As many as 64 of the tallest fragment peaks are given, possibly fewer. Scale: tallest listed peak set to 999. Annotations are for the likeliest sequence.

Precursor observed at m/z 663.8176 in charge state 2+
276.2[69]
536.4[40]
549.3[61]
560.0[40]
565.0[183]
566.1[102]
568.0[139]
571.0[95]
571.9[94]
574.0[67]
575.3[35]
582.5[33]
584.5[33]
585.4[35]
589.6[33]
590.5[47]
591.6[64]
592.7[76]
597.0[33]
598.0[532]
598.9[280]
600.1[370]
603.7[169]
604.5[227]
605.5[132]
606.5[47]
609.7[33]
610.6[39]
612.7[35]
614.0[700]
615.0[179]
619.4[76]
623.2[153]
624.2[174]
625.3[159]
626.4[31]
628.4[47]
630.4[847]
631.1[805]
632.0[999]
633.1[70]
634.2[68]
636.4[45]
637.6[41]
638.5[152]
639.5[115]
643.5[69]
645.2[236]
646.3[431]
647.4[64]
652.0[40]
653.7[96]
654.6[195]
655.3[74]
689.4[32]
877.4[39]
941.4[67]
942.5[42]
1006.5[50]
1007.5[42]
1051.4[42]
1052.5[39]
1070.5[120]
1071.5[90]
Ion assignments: 276.2 (y2), 941.4 (y8), 1070.5 (y9), 600.1 (y10^2+), 1051.4 (b9), 654.6 (precursor-H2O^2+), 942.5 (y8 13C), 1071.5 (y9 13C)
Plausible peptides:
1. KKESTNSM(ox)ETR: 90%
Mods: oxidation on M8
Precursor error: -2.9 ppm
Explained intensity: 10%
Backbone bonds with an ion: 4 of 10
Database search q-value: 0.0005
From protein: Prefoldin subunit 3 (VBP1, P61758)
Neutral mass: 1325.621 Da
Order not shown by the fragments: S4-E9, T10-R11

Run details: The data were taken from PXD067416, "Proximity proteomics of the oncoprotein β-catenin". Sample from Homo sapiens. Experimental condition: strain: HEK293T; material: cells, streptavidin pull-down of biotinylated proteins; treatment: biotin; dose: 50 µM biotin; time: 18 h biotin labelling; medium: DMEM with 10% fetal bovine serum. Proteins were proteolysed with trypsin. Instrument: LTQ Orbitrap Velos (fragmentation by CID). The fragment scans are low resolution (about ±0.5 m/z).